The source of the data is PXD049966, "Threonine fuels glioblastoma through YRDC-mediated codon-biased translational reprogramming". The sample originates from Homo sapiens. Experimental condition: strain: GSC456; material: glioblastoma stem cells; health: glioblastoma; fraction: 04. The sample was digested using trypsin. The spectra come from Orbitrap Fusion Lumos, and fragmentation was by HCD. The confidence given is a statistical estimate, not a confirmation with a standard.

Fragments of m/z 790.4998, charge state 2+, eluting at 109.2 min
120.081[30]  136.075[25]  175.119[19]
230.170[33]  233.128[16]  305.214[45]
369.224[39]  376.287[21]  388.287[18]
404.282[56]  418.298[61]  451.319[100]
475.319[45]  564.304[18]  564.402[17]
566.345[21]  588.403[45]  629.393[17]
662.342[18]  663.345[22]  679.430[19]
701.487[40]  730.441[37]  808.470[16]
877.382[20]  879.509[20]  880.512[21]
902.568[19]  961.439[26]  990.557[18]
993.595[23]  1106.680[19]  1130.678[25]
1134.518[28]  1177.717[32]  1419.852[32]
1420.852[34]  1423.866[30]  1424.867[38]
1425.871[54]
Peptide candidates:
- [TMTpro]-VAILAELDK[TMTpro] | 99%
Mods: a TMTpro tag on the N-terminus and a TMTpro tag on K9
Error: +0.5 ppm
Species: Homo sapiens
Order not fixed by the main ion series: none
Annotation: 451.319: y1 | 404.282: b1 | 475.319: b2 | 588.403: b3 | 305.214: cleaved tag | 701.487: b4 | 376.287: a1 | 880.512: y5 M+1 | 566.345: y2 | 879.509: y5 | 679.430: y3 | 808.470: y4